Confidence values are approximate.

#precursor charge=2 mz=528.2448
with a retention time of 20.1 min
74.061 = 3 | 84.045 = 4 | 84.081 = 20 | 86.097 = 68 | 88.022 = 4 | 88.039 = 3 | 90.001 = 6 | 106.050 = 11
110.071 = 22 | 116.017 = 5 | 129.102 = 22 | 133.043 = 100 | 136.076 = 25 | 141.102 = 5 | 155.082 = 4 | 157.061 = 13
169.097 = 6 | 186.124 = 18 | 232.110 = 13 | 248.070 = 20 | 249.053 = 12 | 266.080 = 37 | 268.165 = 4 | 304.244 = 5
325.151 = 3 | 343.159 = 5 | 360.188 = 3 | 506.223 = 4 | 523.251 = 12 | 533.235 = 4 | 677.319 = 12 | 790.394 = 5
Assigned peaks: 84.081 is K-NH3 immonium | 86.097 is L/I immonium | 88.039 is y1-H2O | 106.050 is y1 | 133.043 is C(cam) immonium | 136.076 is Y immonium | 155.082 is internal PG | 248.070 is y2-H2O | 266.080 is y2 | 268.165 is internal PGL | 343.159 is b3-NH3 | 360.188 is b3 | 506.223 is b4-NH3 | 523.251 is b4 | 533.235 is y5 | 677.319 is b6
Best match: [Carbamidomethyl]-SSKYPGLC[Carbamidomethyl]S
Confidence: 40%
Could also be: SSK[Carbamidomethyl]YPGLC[Carbamidomethyl]S [35%]
Same sequence; the site is what is uncertain.

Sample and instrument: Sample details: organism: Hemiscolopendra marginata; material: whole venom; extract: tryptic digest with spiked E. coli protein standards. Cleaved with trypsin. The spectra were recorded on Q Exactive HF.